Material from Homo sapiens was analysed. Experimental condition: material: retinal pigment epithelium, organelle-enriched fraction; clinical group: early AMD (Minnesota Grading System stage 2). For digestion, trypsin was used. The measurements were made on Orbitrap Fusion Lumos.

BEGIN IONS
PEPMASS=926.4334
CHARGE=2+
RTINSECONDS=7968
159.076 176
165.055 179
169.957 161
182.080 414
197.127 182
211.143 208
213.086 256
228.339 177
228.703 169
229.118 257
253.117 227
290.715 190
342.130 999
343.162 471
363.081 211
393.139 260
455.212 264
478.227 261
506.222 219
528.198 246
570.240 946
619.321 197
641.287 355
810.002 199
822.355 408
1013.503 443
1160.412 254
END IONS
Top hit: LDNYLNSPLPDEIDAY
Reliability: 90%
Chemical formula: C83H122N18O30
Cleavages seen: 7 of 15
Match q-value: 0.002
Protein's organism: Homo sapiens
Measured neutral mass: 1850.852 Da
Peptide ends: one end was not made by the enzyme
Order not fixed by the main ion series: L1-D2, N6-L9, P10-D14
Peak annotations: y1 (182.08), y2 (253.12), y7 (822.36), b2 (229.12), b3 (343.16), b4 (506.22), b5 (619.32), b9-NH3 (1013.50), a4 (478.23), int PDE (342.13), int DNY (393.14), int LPDE (455.21), int PDEID (570.24)